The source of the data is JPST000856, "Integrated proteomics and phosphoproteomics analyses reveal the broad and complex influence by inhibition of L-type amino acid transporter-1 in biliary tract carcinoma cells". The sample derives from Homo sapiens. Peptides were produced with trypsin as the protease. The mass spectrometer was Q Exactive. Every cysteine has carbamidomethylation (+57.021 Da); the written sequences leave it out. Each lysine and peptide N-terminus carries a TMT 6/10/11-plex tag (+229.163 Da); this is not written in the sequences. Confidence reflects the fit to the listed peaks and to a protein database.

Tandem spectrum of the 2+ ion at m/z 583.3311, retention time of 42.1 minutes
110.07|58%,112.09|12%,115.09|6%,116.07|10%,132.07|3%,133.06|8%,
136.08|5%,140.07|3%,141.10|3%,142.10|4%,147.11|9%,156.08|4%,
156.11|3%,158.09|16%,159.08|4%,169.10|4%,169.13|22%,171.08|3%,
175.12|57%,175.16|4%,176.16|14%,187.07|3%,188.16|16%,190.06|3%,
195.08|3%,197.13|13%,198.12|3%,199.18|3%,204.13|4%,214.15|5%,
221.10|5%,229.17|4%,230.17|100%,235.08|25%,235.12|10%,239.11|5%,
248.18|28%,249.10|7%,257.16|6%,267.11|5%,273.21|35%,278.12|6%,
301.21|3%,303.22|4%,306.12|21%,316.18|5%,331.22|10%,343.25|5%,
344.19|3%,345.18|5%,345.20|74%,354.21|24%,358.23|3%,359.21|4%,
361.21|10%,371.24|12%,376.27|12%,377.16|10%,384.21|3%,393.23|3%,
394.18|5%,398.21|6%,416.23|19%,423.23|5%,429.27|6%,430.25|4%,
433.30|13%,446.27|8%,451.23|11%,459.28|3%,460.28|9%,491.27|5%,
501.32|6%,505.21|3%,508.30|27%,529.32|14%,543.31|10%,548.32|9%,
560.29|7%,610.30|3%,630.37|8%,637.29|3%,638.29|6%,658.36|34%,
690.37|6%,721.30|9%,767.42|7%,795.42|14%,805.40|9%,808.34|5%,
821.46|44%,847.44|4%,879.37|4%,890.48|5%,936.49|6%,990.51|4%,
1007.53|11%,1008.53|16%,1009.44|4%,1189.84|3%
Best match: N(deam)AIEHPVR - 99%
Elemental formula: C48[13C]4H85N14[15N]O15; Matched intensity: 49%; Bonds covered: 6 of 7; Protein match: Transmembrane 9 superfamily member 2 (TM9SF2, Q99805); Precursor neutral mass: 1164.648 Da; Stretches of unproven order: P6-V7
Fragment ions: imm(H) at 110.07, imm(R-NH3) at 112.09, y1-NH3 at 158.09, y1 at 175.12, whole tag at 230.17, y2-NH3 at 257.16, b1 at 345.20, y3-NH3 at 354.21, y3 at 371.24, b5^2+ at 398.21, b2 at 416.23, internal AIEH at 451.23, y4-NH3 at 491.27, a3 at 501.32, y4 at 508.30, b3 at 529.32, a4 at 630.37, b4 at 658.36, a5 at 767.42, b5 at 795.42, y7 at 821.46